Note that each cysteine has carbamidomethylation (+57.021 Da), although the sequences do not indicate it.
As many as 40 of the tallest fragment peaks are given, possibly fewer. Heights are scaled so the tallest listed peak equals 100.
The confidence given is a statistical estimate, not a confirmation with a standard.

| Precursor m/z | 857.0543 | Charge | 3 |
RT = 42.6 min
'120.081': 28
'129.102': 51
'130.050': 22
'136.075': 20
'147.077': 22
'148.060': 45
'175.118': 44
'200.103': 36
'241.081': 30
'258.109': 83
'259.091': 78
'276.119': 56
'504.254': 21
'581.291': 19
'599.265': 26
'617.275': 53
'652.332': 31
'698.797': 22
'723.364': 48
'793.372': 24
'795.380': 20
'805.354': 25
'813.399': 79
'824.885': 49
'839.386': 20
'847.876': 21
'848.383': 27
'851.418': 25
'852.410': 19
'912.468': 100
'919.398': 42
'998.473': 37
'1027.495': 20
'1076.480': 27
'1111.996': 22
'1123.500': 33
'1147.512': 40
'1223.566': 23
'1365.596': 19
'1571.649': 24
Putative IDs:
  KEEETPVVN[+0.9840]GDGGEEPKPEEAAQE 0.90
Modifications: deamidation on N9; Chemical formula: C106H165N27O47; Monoisotopic mass: 2568.1351 Da; Error: +2.3 ppm; Intensity explained: 60%; Precursor neutral mass: 2568.141 Da; Order not shown by the fragments: K1-T5, P6-V7, G10-E15, P16-E20
Peak identities: 148.06 y1; 276.12 y2; 998.47 y9; 617.28 b5; 813.40 b7; 912.47 b8; 1027.50 b9; 1571.65 b15; 1076.48 b20++; 1112.00 b21++; 1147.51 b22++; 130.05 y1-H2O; 258.11 y2-H2O; 259.09 y2-NH3; 919.40 y18-H2O++; 599.27 b5-H2O; 795.38 b7-H2O; 200.10 internal-AQ; 581.29 internal-PKPEE; 652.33 internal-PKPEEA

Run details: Cleavage enzyme: trypsin. These are HCD spectra.